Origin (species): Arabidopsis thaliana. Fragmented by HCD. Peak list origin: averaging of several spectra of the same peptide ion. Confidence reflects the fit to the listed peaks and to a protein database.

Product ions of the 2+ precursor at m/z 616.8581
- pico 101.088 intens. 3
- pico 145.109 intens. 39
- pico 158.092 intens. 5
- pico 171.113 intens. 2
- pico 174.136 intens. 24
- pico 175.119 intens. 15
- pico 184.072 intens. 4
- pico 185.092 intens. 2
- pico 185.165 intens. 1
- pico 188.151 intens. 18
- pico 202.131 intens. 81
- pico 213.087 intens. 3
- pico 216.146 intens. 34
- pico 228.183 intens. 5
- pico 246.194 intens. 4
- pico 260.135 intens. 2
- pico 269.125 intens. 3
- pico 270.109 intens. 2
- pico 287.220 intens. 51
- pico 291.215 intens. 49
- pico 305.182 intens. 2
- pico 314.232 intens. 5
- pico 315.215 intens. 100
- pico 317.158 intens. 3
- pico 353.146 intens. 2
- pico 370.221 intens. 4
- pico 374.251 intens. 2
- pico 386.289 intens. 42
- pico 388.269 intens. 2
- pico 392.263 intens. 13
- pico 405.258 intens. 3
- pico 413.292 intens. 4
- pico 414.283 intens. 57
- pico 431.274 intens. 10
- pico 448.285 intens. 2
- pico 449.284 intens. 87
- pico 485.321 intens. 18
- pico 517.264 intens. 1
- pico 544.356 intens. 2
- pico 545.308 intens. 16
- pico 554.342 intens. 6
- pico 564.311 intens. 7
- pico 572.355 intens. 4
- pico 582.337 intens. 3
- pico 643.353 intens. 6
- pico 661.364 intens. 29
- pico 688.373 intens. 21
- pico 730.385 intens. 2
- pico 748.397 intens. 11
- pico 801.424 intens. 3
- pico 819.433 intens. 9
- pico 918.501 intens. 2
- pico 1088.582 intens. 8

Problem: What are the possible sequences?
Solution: (+144.10)-GLVASPDGTK(+144.10) (99%)

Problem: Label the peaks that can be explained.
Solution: 315.215 = b2 | 449.284 = y3 | 202.131 = b1 | 414.283 = b3 | 287.220 = a2 | 291.215 = y1 | 386.289 = a3 | 145.109 = whole tag | 661.364 = y5 | 174.136 = a1 | 485.321 = b4 | 392.263 = y2 | 748.397 = y6 | 431.274 = y3-H2O | 819.433 = y7 | 564.311 = y4 | 554.342 = b5-H2O | 643.353 = y5-H2O | 572.355 = b5 | 213.087 = internal PD | 801.424 = y7-H2O | 918.501 = y8 | 270.109 = internal PDG | 171.113 = internal VA | 185.092 = internal SP | 730.385 = y6-H2O | 544.356 = a5 | 374.251 = y2-H2O

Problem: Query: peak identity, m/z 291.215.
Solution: The signal at m/z 291.215 is annotated y1: the last residue (K), charge 1+.

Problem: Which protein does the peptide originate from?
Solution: Porphobilinogen deaminase, chloroplastic (HEMC, Q43316), residues 336 to 345.